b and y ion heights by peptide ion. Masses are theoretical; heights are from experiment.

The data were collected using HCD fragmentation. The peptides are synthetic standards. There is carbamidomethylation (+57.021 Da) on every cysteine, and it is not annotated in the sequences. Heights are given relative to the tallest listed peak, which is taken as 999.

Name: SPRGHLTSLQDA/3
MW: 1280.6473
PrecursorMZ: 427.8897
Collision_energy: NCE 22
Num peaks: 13
205.082 430 y2+
375.206 60 b7++
398.215 40 b4+
418.722 320 b8++
475.264 569 b9++
535.274 30 b5+
539.294 929 b10++
596.807 999 b11++
597.815 110 y11++
648.358 50 b6+
749.405 50 b7+
836.437 30 b8+
949.521 60 b9+

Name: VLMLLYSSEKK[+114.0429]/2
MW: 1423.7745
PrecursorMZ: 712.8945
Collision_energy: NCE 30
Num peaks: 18
213.160 539 b2+
261.156 120 y1+
344.200 460 b3+
389.251 150 y2+
457.284 270 b4+
484.756 20 y7++
518.293 80 y3+
570.368 80 b5+
605.325 180 y4+
606.818 40 y9++
663.360 20 y10++
692.357 470 y5+
733.432 30 b6+
855.421 999 y6+
968.505 639 y7+
1081.589 290 y8+
1212.629 240 y9+
1325.713 30 y10+

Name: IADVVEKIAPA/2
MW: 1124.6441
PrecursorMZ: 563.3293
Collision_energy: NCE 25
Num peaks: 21
185.128 270 b2+
187.108 999 y2+
250.166 20 y5++
258.145 110 y3+
300.155 240 b3+
371.229 150 y4+
399.224 170 b4+
434.761 10 b8++
471.269 20 y9++
498.292 80 b5+
499.324 50 y5+
518.805 30 b10++
627.335 40 b6+
628.366 200 y6+
727.435 310 y7+
755.430 120 b7+
826.503 90 y8+
868.514 110 b8+
939.551 529 b9+
941.530 230 y9+
1012.567 80 y10+

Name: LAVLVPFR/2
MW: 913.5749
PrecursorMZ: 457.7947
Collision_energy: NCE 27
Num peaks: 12
175.119 50 y1+
185.128 669 b2+
259.658 30 y4++
284.197 380 b3+
365.734 30 y6++
397.281 110 b4+
419.240 739 y3+
496.349 20 b5+
518.309 719 y4+
631.393 999 y5+
730.461 719 y6+
801.498 270 y7+

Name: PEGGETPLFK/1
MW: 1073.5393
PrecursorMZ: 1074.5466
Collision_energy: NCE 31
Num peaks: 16
147.113 50 y1+
227.103 70 b2+
284.124 40 b3+
294.181 240 y2+
341.146 40 b4+
407.265 20 y3+
470.188 130 b5+
504.318 999 y4+
571.236 220 b6+
605.366 220 y5+
668.289 50 b7+
734.408 30 y6+
781.373 130 b8+
848.451 180 y8+
928.441 150 b9+
977.494 60 y9+

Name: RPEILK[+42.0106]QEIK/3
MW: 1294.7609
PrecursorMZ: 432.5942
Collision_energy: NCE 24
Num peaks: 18
147.113 230 y1+
254.161 150 b2+
260.197 140 y2+
344.205 120 y5++
383.204 539 b3+
389.239 80 y3+
390.242 120 b6++
400.747 220 y6++
454.272 30 b7++
496.288 999 b4+
517.298 500 y4+
518.793 80 b8++
609.372 320 b5+
687.404 799 y5+
779.477 120 b6+
800.488 250 y6+
907.536 20 b7+
1036.579 80 b8+

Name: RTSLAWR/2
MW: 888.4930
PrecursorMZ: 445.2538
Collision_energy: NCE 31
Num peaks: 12
175.119 999 y1+
258.156 20 b2+
345.188 60 b3+
358.198 30 b6++
361.198 60 y2+
432.235 100 y3+
458.272 190 b4+
529.309 799 b5+
545.319 80 y4+
632.352 280 y5+
715.389 340 b6+
733.399 450 y6+